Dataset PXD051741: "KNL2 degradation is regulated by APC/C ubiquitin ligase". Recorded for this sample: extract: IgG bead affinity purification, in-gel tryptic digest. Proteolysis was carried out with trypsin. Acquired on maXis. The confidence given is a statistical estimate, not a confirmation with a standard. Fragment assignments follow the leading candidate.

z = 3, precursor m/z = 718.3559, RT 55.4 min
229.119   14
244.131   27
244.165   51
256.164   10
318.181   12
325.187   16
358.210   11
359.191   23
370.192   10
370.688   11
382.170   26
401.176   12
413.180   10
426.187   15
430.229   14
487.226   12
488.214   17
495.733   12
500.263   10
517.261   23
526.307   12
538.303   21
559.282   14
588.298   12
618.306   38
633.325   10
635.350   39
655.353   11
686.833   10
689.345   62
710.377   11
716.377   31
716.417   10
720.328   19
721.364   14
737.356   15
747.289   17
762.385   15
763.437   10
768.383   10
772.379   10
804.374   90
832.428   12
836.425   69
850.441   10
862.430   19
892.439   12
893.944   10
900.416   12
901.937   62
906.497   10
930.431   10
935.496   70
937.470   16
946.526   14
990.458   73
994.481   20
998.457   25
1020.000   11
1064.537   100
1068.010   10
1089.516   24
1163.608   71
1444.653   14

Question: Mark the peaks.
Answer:
b10+	1064.537
y8+	804.374
y9+	990.458
b11+	1163.608
b9+	935.496
b8+	836.425
y7+	689.345
y2+	244.165
y6+	618.306
y10+	1089.516
y5+	517.261
y3+	359.191
b7-NH3+	720.328
b16++	862.430
b7+	737.356
int(VE)	229.119
y4+	430.229
y9++	495.733
b14++	768.383

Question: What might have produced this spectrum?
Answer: [Gln->pyro-Glu]-QVSARPDVVEVWDATSADPK, probability 0.99

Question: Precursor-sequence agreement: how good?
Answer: The mass error is +1.0 ppm, as the calculated m/z is 718.3552.

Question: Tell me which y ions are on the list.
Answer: y2, y3, y4, y5, y6, y7, y8, y9 and y10.

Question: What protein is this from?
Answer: Spliceosome associated protein-like (F17L22.120, Q9SVT1), residues 166 to 185; number of other genes with the same peptide: 3.

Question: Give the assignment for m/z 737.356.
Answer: The ion at m/z 737.356 is b7+, corresponding to the first 7 residues (QVSARPD), charge 1+.